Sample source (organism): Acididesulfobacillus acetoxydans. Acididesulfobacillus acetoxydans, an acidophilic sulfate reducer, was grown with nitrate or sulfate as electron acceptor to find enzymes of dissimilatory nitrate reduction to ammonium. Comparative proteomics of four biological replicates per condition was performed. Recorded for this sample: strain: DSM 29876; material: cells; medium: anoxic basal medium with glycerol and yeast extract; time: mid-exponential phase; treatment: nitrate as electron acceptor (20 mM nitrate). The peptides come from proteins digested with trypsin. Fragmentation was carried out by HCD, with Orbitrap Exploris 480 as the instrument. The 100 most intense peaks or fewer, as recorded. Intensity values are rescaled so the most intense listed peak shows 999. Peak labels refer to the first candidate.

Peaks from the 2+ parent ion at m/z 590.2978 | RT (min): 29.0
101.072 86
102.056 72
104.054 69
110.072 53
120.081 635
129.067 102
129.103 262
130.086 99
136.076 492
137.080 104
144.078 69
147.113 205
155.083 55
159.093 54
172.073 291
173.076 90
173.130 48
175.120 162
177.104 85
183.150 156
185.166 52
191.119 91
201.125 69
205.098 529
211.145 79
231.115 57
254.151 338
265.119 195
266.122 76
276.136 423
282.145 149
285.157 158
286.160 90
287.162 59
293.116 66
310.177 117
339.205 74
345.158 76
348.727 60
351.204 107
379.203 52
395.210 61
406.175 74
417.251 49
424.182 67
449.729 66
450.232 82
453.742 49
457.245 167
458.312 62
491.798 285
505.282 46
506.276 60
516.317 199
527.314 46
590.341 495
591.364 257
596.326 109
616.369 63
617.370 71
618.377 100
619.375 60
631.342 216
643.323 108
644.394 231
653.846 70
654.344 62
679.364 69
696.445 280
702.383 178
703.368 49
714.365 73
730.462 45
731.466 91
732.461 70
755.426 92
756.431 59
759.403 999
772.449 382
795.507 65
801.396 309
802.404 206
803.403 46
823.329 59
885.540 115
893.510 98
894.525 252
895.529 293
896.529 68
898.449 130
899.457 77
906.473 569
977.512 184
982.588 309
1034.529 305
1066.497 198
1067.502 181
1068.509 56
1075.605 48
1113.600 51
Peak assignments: y1 (147.113), y2 (310.177), y3 (457.245), y4 (643.323), y5 (714.365), y6 (801.396), y7 (898.449), y7^2 (449.729), y9 (1066.497), b3 (282.145), b4 (379.203), y1-H2O (129.103), y1-NH3 (130.086), b3-NH3 (265.119), a3 (254.151), a4 (351.204), internal SAW (345.158), immonium F (120.081), immonium Y (136.076), immonium W (159.093), immonium Y isotope (137.080), b3-NH3 isotope (266.122), y6 isotope (802.404), y6 2nd isotope (803.403), y7 isotope (899.457), y9 isotope (1067.502), y9 2nd isotope (1068.509)
Best hit: IN[Ammonia-loss]APSAWFYK
Certainty: 0.70
Other contenders: anything else - 0.30
Neutral mass: 1178.581 Da